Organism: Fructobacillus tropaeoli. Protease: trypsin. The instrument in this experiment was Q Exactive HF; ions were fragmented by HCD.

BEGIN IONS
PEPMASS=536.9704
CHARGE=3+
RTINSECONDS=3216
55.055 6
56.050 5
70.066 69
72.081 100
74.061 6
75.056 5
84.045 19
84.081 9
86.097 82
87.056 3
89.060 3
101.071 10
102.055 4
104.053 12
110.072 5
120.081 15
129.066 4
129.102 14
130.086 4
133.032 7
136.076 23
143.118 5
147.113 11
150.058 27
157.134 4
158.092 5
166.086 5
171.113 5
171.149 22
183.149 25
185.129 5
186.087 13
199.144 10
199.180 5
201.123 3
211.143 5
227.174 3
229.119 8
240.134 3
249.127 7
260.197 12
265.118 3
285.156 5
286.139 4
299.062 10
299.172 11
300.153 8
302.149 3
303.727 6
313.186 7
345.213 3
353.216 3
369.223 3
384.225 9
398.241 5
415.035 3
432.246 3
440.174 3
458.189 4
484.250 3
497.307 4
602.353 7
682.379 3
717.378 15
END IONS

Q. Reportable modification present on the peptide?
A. None.

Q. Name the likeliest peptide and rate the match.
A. VVNALGQPIDGLGDLK
Probability: 99%

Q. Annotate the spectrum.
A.
ion	m/z
immonium P	70.066
immonium V	72.081
y1^2	74.061
immonium Q-NH3	84.045
immonium K-NH3	84.081
immonium L/I	86.097
immonium N	87.056
immonium Q	101.071
y1-H2O	129.102
y1-NH3	130.086
LG-CO internal	143.118
y1	147.113
AL-CO internal	157.134
NA-CO internal	158.092
LG internal	171.113
a2	171.149
PI-CO internal	183.149
AL internal	185.129
NA internal	186.087
b2	199.144
ID-CO internal	201.123
PI internal	211.143
ID internal	229.119
y2	260.197
VNA internal	285.156
IDG internal	286.139
NAL internal	299.172
b3	313.186
b4	384.225
VNAL internal	398.241
y4	432.246
b5	497.307
y6	602.353
y7	717.378